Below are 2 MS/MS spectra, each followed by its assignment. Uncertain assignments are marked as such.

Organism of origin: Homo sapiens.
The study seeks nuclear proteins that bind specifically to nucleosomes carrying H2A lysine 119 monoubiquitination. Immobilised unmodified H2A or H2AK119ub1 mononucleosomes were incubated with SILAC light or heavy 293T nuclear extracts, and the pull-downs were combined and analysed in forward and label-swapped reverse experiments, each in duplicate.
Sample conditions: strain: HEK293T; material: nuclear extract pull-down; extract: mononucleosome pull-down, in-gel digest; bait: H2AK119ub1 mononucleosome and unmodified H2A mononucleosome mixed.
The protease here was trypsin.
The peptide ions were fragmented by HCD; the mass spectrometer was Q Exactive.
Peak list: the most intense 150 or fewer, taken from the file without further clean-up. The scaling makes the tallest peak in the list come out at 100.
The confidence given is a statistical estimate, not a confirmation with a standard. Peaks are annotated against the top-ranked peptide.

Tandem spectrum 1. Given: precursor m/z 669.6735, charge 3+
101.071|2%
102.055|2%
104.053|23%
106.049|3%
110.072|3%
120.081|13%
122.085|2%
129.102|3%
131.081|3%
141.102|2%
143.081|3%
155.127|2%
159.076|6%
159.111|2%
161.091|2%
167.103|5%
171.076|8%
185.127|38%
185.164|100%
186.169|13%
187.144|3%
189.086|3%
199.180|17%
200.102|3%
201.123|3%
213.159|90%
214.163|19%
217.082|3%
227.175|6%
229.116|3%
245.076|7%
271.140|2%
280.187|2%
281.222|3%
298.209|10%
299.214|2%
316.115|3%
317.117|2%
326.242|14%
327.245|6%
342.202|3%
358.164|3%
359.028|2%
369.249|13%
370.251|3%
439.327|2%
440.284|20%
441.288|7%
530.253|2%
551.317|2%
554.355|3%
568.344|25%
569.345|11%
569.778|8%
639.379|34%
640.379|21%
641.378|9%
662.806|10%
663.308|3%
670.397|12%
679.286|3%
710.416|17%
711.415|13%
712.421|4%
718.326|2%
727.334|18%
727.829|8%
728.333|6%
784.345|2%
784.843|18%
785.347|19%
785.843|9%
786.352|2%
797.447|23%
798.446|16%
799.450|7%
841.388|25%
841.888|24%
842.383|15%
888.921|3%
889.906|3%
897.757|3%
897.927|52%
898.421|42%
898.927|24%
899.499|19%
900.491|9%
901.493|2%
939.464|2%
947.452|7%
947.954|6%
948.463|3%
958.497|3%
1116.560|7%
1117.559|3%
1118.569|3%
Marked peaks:
* 185.164 = a_2
* 213.159 = b_2
* 897.927 = y_17^2
* 898.421 = y_17^2 M+1
* 185.127 = internal AL
* 841.388 = y_16^2
* 898.927 = y_17^2 M+2
* 841.888 = y_16^2 M+1
* 104.053 = M immonium
* 214.163 = b_2 M+1
* 785.347 = y_15^2 M+1
* 727.334 = y_14^2
* 784.843 = y_15^2
* 199.180 = internal IL-28
* 842.383 = y_16^2 M+2
* 326.242 = b_3
* 186.169 = a_2 M+1
* 662.806 = y_13^2
* 785.843 = y_15^2 M+2
* 569.778 = y_11^2
* 171.076 = internal TS-18
* 245.076 = internal DE
* 227.175 = internal IL
* 327.245 = b_3 M+1
* 159.076 = internal SA
* 663.308 = y_13^2 M+1
* 342.202 = internal ILD
* 131.081 = internal SA-28
* 200.102 = internal AQ
* 143.081 = internal AA
* 229.116 = internal LD
* 189.086 = internal TS
* 554.355 = b_5
* 217.082 = internal DE-28
* 316.115 = internal DEA
* 888.921 = y_17-18^2
* 201.123 = internal LD-28
* 101.071 = Q immonium
* 718.326 = y_14-18^2
* 786.352 = y_15^2 M+3
* 439.327 = b_4
* 271.140 = internal AAQ
* 161.091 = internal TS-28
* 102.055 = E immonium
Possible peptides:
1. IVILDEADSM[Dioxidation]TSAAQAALR (confidence 40%)
2. another sequence or form (confidence 60%)

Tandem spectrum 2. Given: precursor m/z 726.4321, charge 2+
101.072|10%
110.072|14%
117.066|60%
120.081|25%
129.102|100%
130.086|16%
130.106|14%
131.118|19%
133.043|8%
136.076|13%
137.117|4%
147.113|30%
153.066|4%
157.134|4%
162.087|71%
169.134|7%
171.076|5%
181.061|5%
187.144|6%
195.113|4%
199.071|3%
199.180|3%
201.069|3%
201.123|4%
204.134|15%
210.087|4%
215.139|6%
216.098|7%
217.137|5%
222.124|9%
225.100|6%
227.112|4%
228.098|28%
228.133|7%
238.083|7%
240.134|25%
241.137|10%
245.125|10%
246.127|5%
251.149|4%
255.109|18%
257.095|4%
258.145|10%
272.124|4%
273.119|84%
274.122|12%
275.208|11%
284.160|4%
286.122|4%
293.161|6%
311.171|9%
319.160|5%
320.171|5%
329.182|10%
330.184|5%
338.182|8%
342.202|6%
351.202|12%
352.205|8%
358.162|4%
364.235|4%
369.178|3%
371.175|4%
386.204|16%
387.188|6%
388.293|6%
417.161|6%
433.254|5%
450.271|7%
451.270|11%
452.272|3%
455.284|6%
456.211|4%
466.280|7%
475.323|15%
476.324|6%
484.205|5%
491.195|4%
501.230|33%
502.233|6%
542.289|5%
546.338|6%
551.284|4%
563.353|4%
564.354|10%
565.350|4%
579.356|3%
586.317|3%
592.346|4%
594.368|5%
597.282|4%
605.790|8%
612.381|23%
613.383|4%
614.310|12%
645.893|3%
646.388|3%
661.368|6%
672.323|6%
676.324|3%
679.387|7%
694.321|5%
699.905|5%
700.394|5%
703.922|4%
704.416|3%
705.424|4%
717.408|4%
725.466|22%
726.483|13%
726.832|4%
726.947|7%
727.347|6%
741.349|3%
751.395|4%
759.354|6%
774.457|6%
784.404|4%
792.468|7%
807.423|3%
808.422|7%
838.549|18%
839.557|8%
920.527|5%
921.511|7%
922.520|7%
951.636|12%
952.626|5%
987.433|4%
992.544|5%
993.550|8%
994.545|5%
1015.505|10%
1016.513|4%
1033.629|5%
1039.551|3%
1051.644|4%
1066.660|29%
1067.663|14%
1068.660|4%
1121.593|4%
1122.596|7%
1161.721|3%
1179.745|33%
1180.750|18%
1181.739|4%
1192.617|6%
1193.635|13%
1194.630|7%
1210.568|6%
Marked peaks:
* 129.102 = y_1-18
* 273.119 = b_2
* 117.066 = a_1
* 501.230 = b_4
* 1179.745 = y_10
* 147.113 = y_1
* 1066.660 = y_9
* 612.381 = y_5
* 255.109 = b_2-18
* 838.549 = y_7
* 1180.750 = y_10 M+1
* 130.086 = y_1-17
* 386.204 = b_3
* 475.323 = y_4
* 110.072 = H immonium
* 1067.663 = y_9 M+1
* 130.106 = y_1-18 M+1
* 274.122 = b_2 M+1
* 951.636 = y_8
* 614.310 = b_5
* 275.208 = y_2
* 245.125 = a_2
* 101.072 = Q immonium
* 338.182 = internal IHS
* 839.557 = y_7 M+1
* 466.280 = internal HSLK
* 455.284 = internal LDII
* 388.293 = y_3
* 502.233 = b_4 M+1
* 342.202 = internal LDI
* 476.324 = y_4 M+1
* 594.368 = y_5-18
* 320.171 = internal IHS-18
* 484.205 = b_4-17
* 613.383 = y_5 M+1
* 364.235 = internal IIH
* 1068.660 = y_9 M+2
* 597.282 = b_5-17
* 586.317 = a_5
* 645.893 = y_11-17^2
* 369.178 = b_3-17
Possible peptides:
1. [Carbamidomethyl]-SQLDIIIHSLKK (confidence 75%)
2. another sequence or form (confidence 25%)